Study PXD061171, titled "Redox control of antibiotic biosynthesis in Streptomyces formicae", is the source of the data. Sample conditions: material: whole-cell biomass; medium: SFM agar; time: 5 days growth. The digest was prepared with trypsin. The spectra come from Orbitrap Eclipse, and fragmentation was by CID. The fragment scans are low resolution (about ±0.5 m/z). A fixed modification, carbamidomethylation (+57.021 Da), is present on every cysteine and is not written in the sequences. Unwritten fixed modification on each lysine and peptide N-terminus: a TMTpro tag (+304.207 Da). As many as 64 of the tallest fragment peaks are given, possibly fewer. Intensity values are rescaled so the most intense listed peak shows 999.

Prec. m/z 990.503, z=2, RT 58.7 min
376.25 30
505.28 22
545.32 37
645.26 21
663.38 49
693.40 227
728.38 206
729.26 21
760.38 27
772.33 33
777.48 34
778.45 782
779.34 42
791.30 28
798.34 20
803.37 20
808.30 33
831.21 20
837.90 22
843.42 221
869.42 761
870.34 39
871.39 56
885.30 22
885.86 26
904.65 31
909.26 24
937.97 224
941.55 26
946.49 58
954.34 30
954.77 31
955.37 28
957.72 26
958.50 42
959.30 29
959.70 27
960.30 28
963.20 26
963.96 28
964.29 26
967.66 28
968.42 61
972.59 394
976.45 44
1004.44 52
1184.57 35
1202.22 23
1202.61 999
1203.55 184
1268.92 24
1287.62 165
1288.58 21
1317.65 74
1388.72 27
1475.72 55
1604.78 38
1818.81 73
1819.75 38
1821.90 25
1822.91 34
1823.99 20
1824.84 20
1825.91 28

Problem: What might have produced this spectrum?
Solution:
1. AESADPTPVDAYGAVGR	0.99

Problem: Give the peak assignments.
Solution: y7 = 693.40, y10 = 1004.44, y12 = 1202.61, y13 = 1317.65, y14 = 1388.72, y15 = 1475.72, y16 = 1604.78, b1 = 376.25, b2 = 505.28, b4 = 663.38, b5 = 778.45, b7 = 976.45, b10 = 1287.62, y8-NH3 = 791.30, y12-H2O = 1184.57, b5-H2O = 760.38, b7-H2O = 958.50, b5+i = 779.34, y12+i = 1203.55, b10+i = 1288.58